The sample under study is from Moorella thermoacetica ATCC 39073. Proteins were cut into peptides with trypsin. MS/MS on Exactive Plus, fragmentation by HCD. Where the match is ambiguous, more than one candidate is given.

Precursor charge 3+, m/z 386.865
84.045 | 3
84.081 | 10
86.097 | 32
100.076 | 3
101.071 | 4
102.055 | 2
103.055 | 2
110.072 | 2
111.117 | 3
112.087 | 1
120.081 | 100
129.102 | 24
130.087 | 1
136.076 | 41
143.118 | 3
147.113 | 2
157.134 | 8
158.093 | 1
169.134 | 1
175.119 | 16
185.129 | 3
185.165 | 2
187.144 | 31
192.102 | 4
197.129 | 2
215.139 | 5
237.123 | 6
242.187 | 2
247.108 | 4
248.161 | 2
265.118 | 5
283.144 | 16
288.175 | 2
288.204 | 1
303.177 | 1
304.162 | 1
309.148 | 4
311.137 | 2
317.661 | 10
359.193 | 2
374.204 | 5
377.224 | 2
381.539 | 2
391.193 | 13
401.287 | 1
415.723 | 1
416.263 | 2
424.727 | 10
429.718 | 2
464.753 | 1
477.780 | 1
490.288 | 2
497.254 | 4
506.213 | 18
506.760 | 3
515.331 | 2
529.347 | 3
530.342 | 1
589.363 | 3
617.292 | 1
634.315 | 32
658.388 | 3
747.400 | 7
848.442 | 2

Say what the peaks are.
175.119 = y1 +R | 304.162 = y2 +E | 391.193 = y3 +S | 634.315 = y5 +KD | 317.661 = y5++ | 747.400 = y6 +I | 374.204 = y6++ | 848.442 = y7 +T | 424.727 = y7++ | 311.137 = b2 +FY | 158.093 = y1-NH3 | 617.292 = y5-NH3 | 309.148 = y5-NH3++ | 415.723 = y7-H2O++ | 497.254 = y8-H2O++ | 283.144 = a2 | 187.144 = internal TI-CO | 197.129 = internal TI-H2O | 215.139 = internal TI | 237.123 = internal YT-CO | 242.187 = internal IK | 247.108 = internal YT-H2O | 265.118 = internal YT | 84.045 = imm E-H2O | 84.081 = imm K-NH3 | 86.097 = imm L/I | 102.055 = imm E | 112.087 = imm R-NH3 | 120.081 = imm F | 136.076 = imm Y

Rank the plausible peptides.
FYTIKDSER (confidence 99%)

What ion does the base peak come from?
The peak at m/z 120.081 is assigned to imm F, which represents the immonium ion of phenylalanine.

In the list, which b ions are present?
b2.